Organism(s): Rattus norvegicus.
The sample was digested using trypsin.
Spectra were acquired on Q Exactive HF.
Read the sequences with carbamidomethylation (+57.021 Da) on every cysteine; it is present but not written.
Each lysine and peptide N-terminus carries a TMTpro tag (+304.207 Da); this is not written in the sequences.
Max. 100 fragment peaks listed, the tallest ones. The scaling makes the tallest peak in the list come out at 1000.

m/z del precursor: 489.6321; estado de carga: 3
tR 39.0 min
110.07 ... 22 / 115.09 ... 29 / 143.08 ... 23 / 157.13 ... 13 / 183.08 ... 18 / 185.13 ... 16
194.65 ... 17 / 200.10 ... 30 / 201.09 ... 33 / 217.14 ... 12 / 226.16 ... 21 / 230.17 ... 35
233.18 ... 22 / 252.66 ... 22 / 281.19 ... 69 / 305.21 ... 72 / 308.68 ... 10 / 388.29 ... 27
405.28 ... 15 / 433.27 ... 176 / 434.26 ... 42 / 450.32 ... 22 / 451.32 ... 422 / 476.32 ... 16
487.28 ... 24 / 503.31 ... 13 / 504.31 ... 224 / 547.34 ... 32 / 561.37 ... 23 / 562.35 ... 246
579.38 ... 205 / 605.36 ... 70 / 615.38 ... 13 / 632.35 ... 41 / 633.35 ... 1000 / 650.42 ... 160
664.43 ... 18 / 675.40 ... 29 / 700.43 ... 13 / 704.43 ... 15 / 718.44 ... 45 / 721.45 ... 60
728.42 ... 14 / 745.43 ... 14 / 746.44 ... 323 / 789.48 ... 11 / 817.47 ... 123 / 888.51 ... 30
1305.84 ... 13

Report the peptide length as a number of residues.
A total of 8 residues.

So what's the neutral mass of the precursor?
1465.874 Da, found by subtracting 1.00728 from the m/z and multiplying the difference by 3.

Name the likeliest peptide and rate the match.
QAELAAQK
Estimated confidence: very strong, 99%

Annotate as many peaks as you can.
115.09 [AA-CO internal], 143.08 [AA internal], 157.13 [LA-CO internal], 183.08 [AE-H2O internal], 185.13 [LA internal], 200.10 [AQ internal], 201.09 [AE internal], 226.16 [y1++], 305.21 [whole tag], 405.28 [a1], 433.27 [b1], 451.32 [y1], 476.32 [a2], 487.28 [b2-NH3], 504.31 [b2], 561.37 [y2-H2O], 562.35 [y2-NH3], 579.38 [y2], 605.36 [a3], 633.35 [b3], 650.42 [y3], 704.43 [y4-NH3], 718.44 [a4], 721.45 [y4], 728.42 [b4-H2O], 746.44 [b4], 789.48 [a5], 817.47 [b5], 888.51 [b6]

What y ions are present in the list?
y1, y2, y3 and y4.